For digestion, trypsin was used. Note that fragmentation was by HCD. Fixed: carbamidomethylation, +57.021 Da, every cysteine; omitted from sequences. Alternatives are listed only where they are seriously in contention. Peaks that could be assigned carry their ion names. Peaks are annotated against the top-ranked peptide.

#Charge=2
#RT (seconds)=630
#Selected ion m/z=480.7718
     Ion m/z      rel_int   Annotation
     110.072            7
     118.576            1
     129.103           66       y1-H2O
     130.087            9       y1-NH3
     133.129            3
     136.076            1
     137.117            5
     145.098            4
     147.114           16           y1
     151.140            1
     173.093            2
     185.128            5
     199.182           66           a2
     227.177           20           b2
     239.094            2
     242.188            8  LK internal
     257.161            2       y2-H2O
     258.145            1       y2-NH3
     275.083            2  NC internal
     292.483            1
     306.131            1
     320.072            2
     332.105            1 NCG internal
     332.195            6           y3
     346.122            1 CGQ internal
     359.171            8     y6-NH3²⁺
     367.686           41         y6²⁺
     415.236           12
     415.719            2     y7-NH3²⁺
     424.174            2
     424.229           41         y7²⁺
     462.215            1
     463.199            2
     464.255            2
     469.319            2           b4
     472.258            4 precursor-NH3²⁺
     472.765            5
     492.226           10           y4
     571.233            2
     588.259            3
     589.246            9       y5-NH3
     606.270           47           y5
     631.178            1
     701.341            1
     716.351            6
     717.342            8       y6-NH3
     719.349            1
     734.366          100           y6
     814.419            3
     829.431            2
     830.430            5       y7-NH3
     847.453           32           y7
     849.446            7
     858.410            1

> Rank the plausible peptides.
- ILKNCGQK - almost certain

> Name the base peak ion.
The peak at m/z 734.366 is y6: the last 6 residues (KNCGQK), charge 1+.

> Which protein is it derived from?
Coatomer subunit alpha (COPA, P53621), residues 748 to 755.

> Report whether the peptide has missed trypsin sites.
1: after K3.